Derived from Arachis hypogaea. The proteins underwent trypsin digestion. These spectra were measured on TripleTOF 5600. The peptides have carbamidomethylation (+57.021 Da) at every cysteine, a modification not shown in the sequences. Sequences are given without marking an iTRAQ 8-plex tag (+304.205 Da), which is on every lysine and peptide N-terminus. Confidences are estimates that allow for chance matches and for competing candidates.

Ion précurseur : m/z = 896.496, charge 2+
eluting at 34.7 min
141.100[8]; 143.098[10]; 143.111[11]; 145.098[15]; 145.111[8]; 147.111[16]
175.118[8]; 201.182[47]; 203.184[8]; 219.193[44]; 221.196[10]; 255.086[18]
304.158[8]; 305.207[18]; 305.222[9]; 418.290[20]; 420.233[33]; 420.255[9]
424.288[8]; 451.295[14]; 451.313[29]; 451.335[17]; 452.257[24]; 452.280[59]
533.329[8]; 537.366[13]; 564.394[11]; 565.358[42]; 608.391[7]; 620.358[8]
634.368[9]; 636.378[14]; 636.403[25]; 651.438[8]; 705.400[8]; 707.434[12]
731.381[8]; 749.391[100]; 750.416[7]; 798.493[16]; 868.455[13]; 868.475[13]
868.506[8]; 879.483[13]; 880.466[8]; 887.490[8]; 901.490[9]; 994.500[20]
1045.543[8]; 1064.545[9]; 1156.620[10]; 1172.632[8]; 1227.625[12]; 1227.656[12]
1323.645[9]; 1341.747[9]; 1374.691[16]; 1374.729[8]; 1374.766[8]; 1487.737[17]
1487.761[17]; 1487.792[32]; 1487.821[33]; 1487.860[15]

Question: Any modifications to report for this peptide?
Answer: No reportable modification.

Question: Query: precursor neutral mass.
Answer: Taking the proton mass 1.00728 off the m/z and then multiplying by 2 gives 1790.977 Da.

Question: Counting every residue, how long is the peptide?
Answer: Residue count: 11.

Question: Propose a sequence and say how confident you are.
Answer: FLAAGDDFSIK
Confidence: 99%

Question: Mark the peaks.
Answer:
y1: 451.313
y2: 564.394
y3: 651.438
y4: 798.493
y8: 1156.620
y9: 1227.656
b1: 452.280
b2: 565.358
b3: 636.403
b4: 707.434
b6: 879.483
b7: 994.500
a1: 424.288
a2: 537.366
precursor-H2O++: 887.490

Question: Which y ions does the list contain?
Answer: y1, y2, y3, y4, y8 and y9.

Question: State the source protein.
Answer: CTLH domain-containing protein (Ahy_A02g006296, A0A445E9T9), residues 731 to 741 (not unique: other genes encoding it, 3).